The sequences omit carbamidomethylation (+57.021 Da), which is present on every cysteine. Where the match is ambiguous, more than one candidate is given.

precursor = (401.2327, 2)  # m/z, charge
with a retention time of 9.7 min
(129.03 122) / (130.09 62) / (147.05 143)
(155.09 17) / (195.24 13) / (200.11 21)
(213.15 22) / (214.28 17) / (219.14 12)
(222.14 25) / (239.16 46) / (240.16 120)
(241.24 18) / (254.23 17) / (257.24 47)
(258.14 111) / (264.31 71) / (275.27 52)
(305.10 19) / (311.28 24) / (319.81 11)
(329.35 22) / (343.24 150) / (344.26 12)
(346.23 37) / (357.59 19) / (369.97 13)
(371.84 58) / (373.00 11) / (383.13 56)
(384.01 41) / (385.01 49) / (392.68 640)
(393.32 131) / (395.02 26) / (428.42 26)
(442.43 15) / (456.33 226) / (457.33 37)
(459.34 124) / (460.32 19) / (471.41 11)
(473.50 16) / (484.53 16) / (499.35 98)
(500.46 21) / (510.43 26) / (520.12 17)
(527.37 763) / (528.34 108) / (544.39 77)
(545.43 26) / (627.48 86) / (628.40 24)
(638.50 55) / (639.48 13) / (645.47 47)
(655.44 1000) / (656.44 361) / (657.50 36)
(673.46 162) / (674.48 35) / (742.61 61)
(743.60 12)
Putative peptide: RGELAQK (99%)
Formula: C33H60N12O11
Calculated monoisotopic mass: 800.4505 Da
Precursor mass error: +0.5 ppm
Cleavages seen: 5 of 6
Source protein: DAHP synthetase-chorismate mutase (NWMN_1630, A0A0H3K927)
Neutral mass: 800.451 Da
Order taken from the database: G2-E3
Peak annotations: 129.03 is a1 or y1-H2O, 147.05 is y1, 257.24 is y2-H2O, 258.14 is y2-NH3, 275.27 is y2, 343.24 is b3, 346.23 is y3, 392.68 is parent-H2O²⁺, 456.33 is b4, 457.33 is b4+i, 459.34 is y4, 460.32 is y4+i, 499.35 is a5, 510.43 is b5-NH3, 527.37 is b5, 528.34 is b5+i, 627.48 is y6-H2O or a6, 645.47 is y6, 655.44 is b6, 656.44 is b6+i

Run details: Origin (species): Staphylococcus aureus subsp. aureus str. Newman. Digestion: trypsin. Frag. method: CID. Fragments were measured at unit resolution, so match them within 0.5 m/z.